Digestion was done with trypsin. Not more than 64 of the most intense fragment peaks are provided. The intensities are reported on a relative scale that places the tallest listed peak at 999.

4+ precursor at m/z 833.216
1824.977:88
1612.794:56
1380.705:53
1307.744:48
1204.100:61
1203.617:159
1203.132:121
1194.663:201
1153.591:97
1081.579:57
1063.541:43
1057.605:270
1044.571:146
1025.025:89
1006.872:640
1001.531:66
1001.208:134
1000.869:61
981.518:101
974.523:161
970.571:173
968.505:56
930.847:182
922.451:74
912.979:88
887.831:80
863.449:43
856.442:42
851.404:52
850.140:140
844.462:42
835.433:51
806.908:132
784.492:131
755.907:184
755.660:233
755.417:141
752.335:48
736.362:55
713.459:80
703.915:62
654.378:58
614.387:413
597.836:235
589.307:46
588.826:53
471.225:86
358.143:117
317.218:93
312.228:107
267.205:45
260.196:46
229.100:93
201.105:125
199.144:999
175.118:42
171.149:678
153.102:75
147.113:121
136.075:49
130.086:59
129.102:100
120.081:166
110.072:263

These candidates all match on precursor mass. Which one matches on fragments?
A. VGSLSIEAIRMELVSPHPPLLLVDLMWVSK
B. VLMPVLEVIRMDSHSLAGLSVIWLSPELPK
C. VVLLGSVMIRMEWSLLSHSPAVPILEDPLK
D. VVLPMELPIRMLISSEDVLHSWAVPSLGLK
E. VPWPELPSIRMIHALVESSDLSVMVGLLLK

Best fit: D
The matched b and y ions number 1 for A, 3 for B, 7 for C, 22 for D and 2 for E.

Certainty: 99%
Fragment ions:
- 110.072: Imm-H
- 129.102: y1-18
- 130.086: y1-17
- 147.113: y1
- 171.149: a2
- 199.144: b2
- 201.105: int. PM-28
- 229.100: int. PM
- 260.196: y2
- 312.228: b3
- 317.218: y3
- 358.143: int. PME
- 471.225: int. LPME
- 588.826: y11-18^2+
- 597.836: y11^2+
- 614.387: y6
- 654.378: y12^2+
- 703.915: y13^2+
- 713.459: y7
- 784.492: y8
- 850.140: y23^3+
- 887.831: y24^3+
- 912.979: y17^2+
- 930.847: y25^3+
- 970.571: y9
- 974.523: y26^3+
- 1006.872: y27^3+
- 1044.571: y28^3+
- 1057.605: y10
- 1194.663: y11
- 1307.744: y12